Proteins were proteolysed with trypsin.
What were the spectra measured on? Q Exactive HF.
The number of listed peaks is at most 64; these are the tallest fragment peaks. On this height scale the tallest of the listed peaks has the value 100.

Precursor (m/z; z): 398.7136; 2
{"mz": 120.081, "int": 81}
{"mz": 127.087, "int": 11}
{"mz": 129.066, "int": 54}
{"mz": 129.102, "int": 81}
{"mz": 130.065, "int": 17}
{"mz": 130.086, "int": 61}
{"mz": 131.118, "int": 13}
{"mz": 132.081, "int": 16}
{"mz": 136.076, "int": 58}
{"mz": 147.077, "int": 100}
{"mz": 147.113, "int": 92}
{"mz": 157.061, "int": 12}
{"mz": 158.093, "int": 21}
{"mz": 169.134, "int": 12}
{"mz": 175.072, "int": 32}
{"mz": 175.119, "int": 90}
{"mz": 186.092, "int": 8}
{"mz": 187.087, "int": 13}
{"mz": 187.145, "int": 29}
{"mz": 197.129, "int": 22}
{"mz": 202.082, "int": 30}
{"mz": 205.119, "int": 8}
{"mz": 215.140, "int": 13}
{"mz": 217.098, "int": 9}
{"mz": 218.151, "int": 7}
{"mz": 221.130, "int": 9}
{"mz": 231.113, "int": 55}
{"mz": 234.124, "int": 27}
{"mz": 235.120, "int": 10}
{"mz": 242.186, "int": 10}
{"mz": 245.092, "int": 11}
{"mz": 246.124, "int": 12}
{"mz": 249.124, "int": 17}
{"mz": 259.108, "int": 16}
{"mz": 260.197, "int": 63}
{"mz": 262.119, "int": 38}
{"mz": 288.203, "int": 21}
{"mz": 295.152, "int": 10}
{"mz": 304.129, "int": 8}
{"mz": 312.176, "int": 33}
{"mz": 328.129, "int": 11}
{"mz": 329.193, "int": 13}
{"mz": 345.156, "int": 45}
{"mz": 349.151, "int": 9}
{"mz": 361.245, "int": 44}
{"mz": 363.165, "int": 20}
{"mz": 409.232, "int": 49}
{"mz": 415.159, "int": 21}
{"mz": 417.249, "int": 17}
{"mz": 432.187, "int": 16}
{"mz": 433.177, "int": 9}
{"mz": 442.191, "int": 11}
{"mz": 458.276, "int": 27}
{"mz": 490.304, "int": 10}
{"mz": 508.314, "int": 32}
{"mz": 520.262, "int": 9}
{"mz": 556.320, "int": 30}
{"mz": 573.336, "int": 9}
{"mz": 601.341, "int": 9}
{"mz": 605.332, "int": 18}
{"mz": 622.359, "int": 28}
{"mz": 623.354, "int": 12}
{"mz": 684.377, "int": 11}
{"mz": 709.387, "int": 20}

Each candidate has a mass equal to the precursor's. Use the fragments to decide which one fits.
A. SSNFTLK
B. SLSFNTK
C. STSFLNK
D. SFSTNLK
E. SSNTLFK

Answer: A

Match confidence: 99%
What each peak is: a2 147.077; y1 147.113; y1-H2O 129.102; F immonium 120.081; y2 260.197; y1-NH3 130.086; int. NFT-H2O 345.156; y3 361.245; y4 508.314; b2 175.072; y5 622.359; int. NFT 363.165; y6 709.387; y5-NH3 605.332; b2-H2O 157.061; y4-H2O 490.304; y2-H2O 242.186; int. SNF 349.151
Looks chimeric with: LQLNPGR (2+, m/z 399.23): y1 175.119; y3 329.193; y5 556.320; b6 623.354; y6 684.377